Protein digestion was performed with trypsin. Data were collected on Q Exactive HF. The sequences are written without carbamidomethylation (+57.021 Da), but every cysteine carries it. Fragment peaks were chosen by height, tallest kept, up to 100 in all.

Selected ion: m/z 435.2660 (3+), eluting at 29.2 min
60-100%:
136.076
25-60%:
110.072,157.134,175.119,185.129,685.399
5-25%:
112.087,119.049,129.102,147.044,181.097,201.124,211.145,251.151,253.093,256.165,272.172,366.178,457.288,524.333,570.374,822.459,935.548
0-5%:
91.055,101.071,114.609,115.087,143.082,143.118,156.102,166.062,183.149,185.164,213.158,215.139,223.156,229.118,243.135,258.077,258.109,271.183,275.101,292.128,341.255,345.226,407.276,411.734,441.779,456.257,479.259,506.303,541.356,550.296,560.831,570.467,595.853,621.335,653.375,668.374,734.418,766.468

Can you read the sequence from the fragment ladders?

Precursor m/z = 435.2660, charge = 3+, neutral mass = 1302.776 Da.

From a start of water plus a proton (19.018), the y ions read from the C-terminal end:
y1 175.119: +156.101 = R
y2 272.172: +97.053 = P
y4 457.288: +185.116 = perhaps G + K (order unknown)
y5 570.374: +113.086 = L/I
y6 685.399: +115.025 = D
y7 822.459: +137.060 = H
y8 935.548: +113.089 = L/I
Remainder from the last y ion to MH+: 368.24 = residues not identified by this step

For the b series, read from the N-terminus and start from a proton (1.007):
b2 185.129: +184.122 = perhaps A + L/I (order unknown)
b3 256.165: +71.036 = A
b(n) 734.418: +478.253 = residues not identified by this step

Across the two ladders, b 256.165 to the complement of y 935.548: 113.08 = L/I

Combined: [184.122]ALLHDL[185.116]PR. These steps give only the mass of each gap. L = Leu or Ile.

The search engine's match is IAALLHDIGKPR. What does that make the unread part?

IA weighs 184.121, for the gap of 184.122.
GK weighs 185.116, for the gap of 185.116.
The peptide's calculated mass is 1302.777 Da.

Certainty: very high
Labelled peaks:
- 110.072: H immonium
- 112.087: R-NH3 immonium
- 115.087: int AA-CO
- 143.082: int AA
- 157.134: a(2)
- 175.119: y(1)
- 185.129: b(2)
- 201.124: int DI-CO
- 223.156: int LH-CO
- 229.118: int DI
- 251.151: int LH
- 253.093: int HD
- 256.165: b(3)
- 272.172: y(2)
- 366.178: int LHD
- 411.734: y(7)²⁺
- 457.288: y(4)
- 479.259: int LLHD
- 570.374: y(5)
- 595.853: y(11)²⁺
- 668.374: y(6)-NH3
- 685.399: y(6)
- 734.418: b(7)
- 822.459: y(7)
- 935.548: y(8)